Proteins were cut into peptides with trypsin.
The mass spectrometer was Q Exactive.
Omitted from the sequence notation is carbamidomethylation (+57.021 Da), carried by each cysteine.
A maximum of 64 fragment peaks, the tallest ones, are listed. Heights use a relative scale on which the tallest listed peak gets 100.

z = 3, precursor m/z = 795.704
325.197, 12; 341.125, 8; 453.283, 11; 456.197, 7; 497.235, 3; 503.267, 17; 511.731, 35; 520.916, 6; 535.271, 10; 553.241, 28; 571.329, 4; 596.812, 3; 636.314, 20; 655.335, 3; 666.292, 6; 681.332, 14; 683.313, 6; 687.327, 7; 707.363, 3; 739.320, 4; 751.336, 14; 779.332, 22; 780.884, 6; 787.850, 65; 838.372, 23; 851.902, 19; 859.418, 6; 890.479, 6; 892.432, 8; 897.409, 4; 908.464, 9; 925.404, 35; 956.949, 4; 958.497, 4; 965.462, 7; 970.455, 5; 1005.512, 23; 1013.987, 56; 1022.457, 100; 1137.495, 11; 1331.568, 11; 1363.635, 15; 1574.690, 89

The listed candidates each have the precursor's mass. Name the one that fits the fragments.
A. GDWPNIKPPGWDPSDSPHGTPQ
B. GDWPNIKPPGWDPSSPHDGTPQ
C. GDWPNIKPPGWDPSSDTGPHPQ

Option: C; peptide: GDWPNIKPPGWDPSSDTGPHPQ. Matching b and y ions: 17 for A, 17 for B and 19 for C.

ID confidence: 0.99
Ion assignments:
535.271 → y5
636.314 → y6
751.336 → y7
838.372 → y8
925.404 → y9
1022.457 → y10
511.731 → y10^2
1137.495 → y11
739.320 → y14^2
1574.690 → y15
787.850 → y15^2
851.902 → y16^2
965.462 → y18^2
1013.987 → y19^2
683.313 → b6
908.464 → b8
1005.512 → b9
503.267 → b9^2
1363.635 → b12
779.332 → y15-NH3^2
956.949 → y18-NH3^2
341.125 → b3-H2O
666.292 → b6-NH3
453.283 → int(PNIK)
553.241 → int(PPGWD)